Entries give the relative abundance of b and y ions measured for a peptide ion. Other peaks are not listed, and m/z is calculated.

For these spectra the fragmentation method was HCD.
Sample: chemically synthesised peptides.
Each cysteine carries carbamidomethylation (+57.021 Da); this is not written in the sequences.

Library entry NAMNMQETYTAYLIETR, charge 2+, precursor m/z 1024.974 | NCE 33
175.119/23 [y1+]
186.087/50 [b2+]
276.167/50 [y2+]
317.128/58 [b3+]
405.209/51 [y3+]
431.171/39 [b4+]
518.293/38 [y4+]
562.211/30 [b5+]
631.377/43 [y5+]
690.270/4 [b6+]
794.441/51 [y6+]
865.478/49 [y7+]
966.525/78 [y8+]
1129.589/64 [y9+]
1230.636/100 [y10+]
1359.679/82 [y11+]
1487.738/57 [y12+]
1618.778/19 [y13+]
1732.821/5 [y14+]

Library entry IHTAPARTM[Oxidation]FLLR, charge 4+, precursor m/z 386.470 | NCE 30
175.119/51 [y1+]
251.150/59 [b2+]
283.496/3 [b8+++]
288.203/100 [y2+]
352.198/20 [b3+]
374.217/15 [b7++]
401.287/31 [y3+]
423.235/14 [b4+]
424.741/17 [b8++]
476.773/3 [y7++]
498.258/12 [b9++]
512.292/22 [y8++]
548.355/11 [y4+]
560.818/15 [y9++]
596.337/19 [y10++]

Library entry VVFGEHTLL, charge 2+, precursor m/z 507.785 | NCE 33
132.102/17 [y1+]
199.144/100 [b2+]
245.186/4 [y2+]
346.213/1 [b3+]
385.695/2 [b7++]
408.716/9 [y7++]
483.293/29 [y4+]
612.335/5 [y5+]
669.357/25 [y6+]
770.383/5 [b7+]
816.425/94 [y7+]
883.467/1 [b8+]
915.493/13 [y8+]

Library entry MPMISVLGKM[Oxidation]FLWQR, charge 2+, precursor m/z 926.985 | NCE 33
175.119/32 [y1+]
229.101/59 [b2+]
303.178/17 [y2+]
360.141/100 [b3+]
473.225/22 [b4+]
489.257/25 [y3+]
602.341/16 [y4+]
690.876/14 [y11++]
749.409/11 [y5+]
861.465/22 [y14++]
1024.540/12 [y7+]
1081.561/58 [y8+]
1194.645/48 [y9+]
1293.714/20 [y10+]
1380.746/42 [y11+]
1493.830/16 [y12+]

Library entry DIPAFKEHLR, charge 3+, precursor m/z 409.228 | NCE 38
175.119/78 [y1+]
213.135/6 [y3++]
229.118/8 [b2+]
288.203/28 [y2+]
341.703/36 [y5++]
415.238/33 [y6++]
425.262/64 [y3+]
450.756/25 [y7++]
499.283/11 [y8++]
554.305/100 [y4+]
682.399/69 [y5+]
829.468/44 [y6+]
900.505/28 [y7+]

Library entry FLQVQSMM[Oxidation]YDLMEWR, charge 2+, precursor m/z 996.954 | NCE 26
175.119/10 [y1+]
261.160/19 [b2+]
361.198/25 [y2+]
389.218/100 [b3+]
488.287/33 [b4+]
490.241/20 [y3+]
616.345/13 [b5+]
621.281/18 [y4+]
703.377/3 [b6+]
734.365/17 [y5+]
753.315/4 [y11++]
802.849/2 [y12++]
849.392/22 [y6+]
866.878/11 [y13++]
1012.456/25 [y7+]
1144.517/3 [b9+]
1159.491/23 [y8+]
1290.532/22 [y9+]
1377.564/54 [y10+]
1505.622/30 [y11+]
1604.691/13 [y12+]

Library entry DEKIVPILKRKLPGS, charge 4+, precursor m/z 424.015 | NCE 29
106.050/2 [y1+]
245.077/2 [b2+]
260.124/11 [y3+]
341.692/1 [b6++]
370.245/25 [y10+++]
373.172/9 [b3+]
393.253/1 [y7++]
449.795/16 [y8++]
483.661/1 [y13+++]
486.256/36 [b4+]
506.337/13 [y9++]
530.003/2 [b14+++]
554.864/100 [y10++]
585.324/7 [b5+]
604.398/2 [y11++]
785.499/2 [y7+]
898.583/4 [y8+]

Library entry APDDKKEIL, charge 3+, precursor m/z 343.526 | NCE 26
132.102/20 [y1+]
169.097/2 [b2+]
245.186/6 [y2+]
284.124/4 [b3+]
315.713/4 [y5++]
373.226/12 [y6++]
399.151/1 [b4+]
430.740/18 [y7++]
479.266/100 [y8++]
502.324/4 [y4+]
630.419/4 [y5+]
745.445/9 [y6+]
784.384/1 [b7+]
860.472/11 [y7+]

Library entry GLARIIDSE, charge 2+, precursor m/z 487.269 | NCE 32
148.060/57 [y1+]
171.113/12 [b2+]
235.092/43 [y2+]
242.150/2 [b3+]
256.171/1 [b5++]
350.119/5 [y3+]
398.251/24 [b4+]
511.335/24 [b5+]
624.419/43 [b6+]
732.389/7 [y6+]
739.446/100 [b7+]
803.426/42 [y7+]
826.478/24 [b8+]

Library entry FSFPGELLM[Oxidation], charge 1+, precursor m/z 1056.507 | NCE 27
166.053/6 [y1+]
279.137/6 [y2+]
392.221/7 [y3+]
479.229/1 [b4+]
521.264/2 [y4+]
578.285/1 [y5+]
665.293/7 [b6+]
675.338/100 [y6+]
778.377/11 [b7+]
822.407/21 [y7+]
891.461/7 [b8+]

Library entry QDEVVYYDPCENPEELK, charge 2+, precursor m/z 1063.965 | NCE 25
147.113/3 [y1+]
244.093/11 [b2+]
260.197/6 [y2+]
373.135/34 [b3+]
389.239/3 [y3+]
472.204/50 [b4+]
558.255/1 [y9++]
571.272/35 [b5+]
615.335/21 [y5+]
697.301/1 [y11++]
729.378/11 [y6+]
734.336/17 [b6+]
778.832/3 [y12++]
828.367/2 [y13++]
858.420/3 [y7+]
897.399/10 [b7+]
1012.426/17 [b8+]
1018.451/4 [y8+]
1115.504/100 [y9+]
1230.531/60 [y10+]
1393.594/57 [y11+]
1398.552/2 [b11+]
1512.595/3 [b12+]
1556.657/77 [y12+]
1655.726/34 [y13+]
1754.794/5 [y14+]
1883.837/2 [y15+]

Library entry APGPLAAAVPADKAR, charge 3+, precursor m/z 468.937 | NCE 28
169.097/9 [b2+]
175.119/2 [y1+]
226.119/3 [b3+]
329.188/93 [y6++]
374.251/7 [y3+]
378.722/3 [y7++]
414.240/1 [y8++]
436.255/8 [b5+]
449.759/5 [y9++]
485.277/8 [y10++]
489.278/10 [y4+]
507.293/11 [b6+]
541.819/5 [y11++]
560.315/15 [y5+]
578.330/29 [b7+]
590.346/7 [y12++]
618.857/23 [y13++]
649.367/38 [b8+]
657.368/100 [y6+]
667.383/7 [y14++]
748.435/12 [b9+]
756.436/5 [y7+]
827.473/6 [y8+]
898.510/6 [y9+]
969.548/3 [y10+]

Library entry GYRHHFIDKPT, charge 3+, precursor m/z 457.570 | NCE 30
120.066/3 [y1+]
217.118/73 [y2+]
221.092/1 [b2+]
257.630/4 [b4++]
326.159/49 [b5++]
345.213/9 [y3+]
360.700/3 [y6++]
377.193/35 [b3+]
399.693/62 [b6++]
429.229/23 [y7++]
456.235/19 [b7++]
460.240/14 [y4+]
497.759/2 [y8++]
513.749/61 [b8++]
514.252/100 [b4+]
573.324/17 [y5+]
575.809/1 [y9++]
577.796/41 [b9++]
626.323/1 [b10++]
651.311/36 [b5+]
720.393/11 [y6+]
798.379/9 [b6+]
911.464/5 [b7+]
1026.490/7 [b8+]

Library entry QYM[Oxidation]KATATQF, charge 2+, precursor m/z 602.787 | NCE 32
166.086/100 [y1+]
292.129/12 [b2+]
294.145/45 [y2+]
395.193/17 [y3+]
439.165/26 [b3+]
456.218/21 [b8++]
567.260/9 [b4+]
638.314/18 [y6+]
739.344/15 [b6+]
766.409/15 [y7+]
911.429/21 [b8+]
913.445/13 [y8+]
1076.508/13 [y9+]